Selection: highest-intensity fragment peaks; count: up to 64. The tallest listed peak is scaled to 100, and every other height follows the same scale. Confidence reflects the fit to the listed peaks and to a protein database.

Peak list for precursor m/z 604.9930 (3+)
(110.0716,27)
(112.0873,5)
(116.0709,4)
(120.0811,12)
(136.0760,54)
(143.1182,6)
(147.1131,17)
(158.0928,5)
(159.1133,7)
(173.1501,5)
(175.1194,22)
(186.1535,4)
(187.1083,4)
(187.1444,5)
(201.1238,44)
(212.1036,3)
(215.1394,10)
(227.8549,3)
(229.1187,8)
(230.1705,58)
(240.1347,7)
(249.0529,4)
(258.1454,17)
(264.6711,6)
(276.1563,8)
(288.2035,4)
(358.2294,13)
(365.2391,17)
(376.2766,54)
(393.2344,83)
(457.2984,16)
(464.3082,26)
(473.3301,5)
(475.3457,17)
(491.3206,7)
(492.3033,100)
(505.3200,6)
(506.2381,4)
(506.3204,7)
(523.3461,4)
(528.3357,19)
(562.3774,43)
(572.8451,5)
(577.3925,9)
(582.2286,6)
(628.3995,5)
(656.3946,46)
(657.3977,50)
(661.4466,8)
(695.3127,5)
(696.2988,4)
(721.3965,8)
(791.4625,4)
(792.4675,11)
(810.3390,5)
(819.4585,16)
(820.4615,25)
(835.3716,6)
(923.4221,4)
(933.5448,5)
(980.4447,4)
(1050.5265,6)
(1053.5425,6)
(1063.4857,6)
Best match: DISDQHNLGTAVSVK(tmt)
Confidence: firm
Next best: none found
PTMs: a TMT 6/10/11-plex tag on K15; Monoisotopic mass: 1811.9580 Da; Precursor error: -0.5 ppm; Matched intensity: 32%; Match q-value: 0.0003; From protein: Eukaryotic translation initiation factor 3 subunit C (eIF3c, A1ZAX1); Species: Drosophila melanogaster
Assigned peaks:
(110.0716,27) = immonium H
(112.0873,5) = ?
(116.0709,4) = ?
(120.0811,12) = ?
(136.0760,54) = ?
(143.1182,6) = ?
(147.1131,17) = ?
(158.0928,5) = ?
(159.1133,7) = ?
(173.1501,5) = ?
(175.1194,22) = ?
(186.1535,4) = ?
(187.1083,4) = ?
(187.1444,5) = ?
(201.1238,44) = a2
(212.1036,3) = ?
(215.1394,10) = ?
(227.8549,3) = ?
(229.1187,8) = b2
(230.1705,58) = tag ion
(240.1347,7) = internal-AVS-H2O
(249.0529,4) = ?
(258.1454,17) = internal-AVS
(264.6711,6) = ?
(276.1563,8) = ?
(288.2035,4) = ?
(358.2294,13) = y5-NH3++
(365.2391,17) = ?
(376.2766,54) = y1
(393.2344,83) = ?
(457.2984,16) = ?
(464.3082,26) = ?
(473.3301,5) = ?
(475.3457,17) = y2
(491.3206,7) = ?
(492.3033,100) = ?
(505.3200,6) = ?
(506.2381,4) = ?
(506.3204,7) = ?
(523.3461,4) = ?
(528.3357,19) = ?
(562.3774,43) = y3
(572.8451,5) = ?
(577.3925,9) = ?
(582.2286,6) = ?
(628.3995,5) = ?
(656.3946,46) = ?
(657.3977,50) = ?
(661.4466,8) = y4
(695.3127,5) = ?
(696.2988,4) = b6
(721.3965,8) = ?
(791.4625,4) = ?
(792.4675,11) = ?
(810.3390,5) = b7
(819.4585,16) = ?
(820.4615,25) = ?
(835.3716,6) = ?
(923.4221,4) = b8
(933.5448,5) = ?
(980.4447,4) = b9
(1050.5265,6) = ?
(1053.5425,6) = ?
(1063.4857,6) = b10-H2O

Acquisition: Origin (species): Drosophila melanogaster. Experimental condition: extract: iPOND streptavidin pull-down of EdU-labelled nascent chromatin; multiplexed conditions: EdU pulse and thymidine chase replicates. Peptides were produced with trypsin as the protease. Peptides were fragmented with HCD.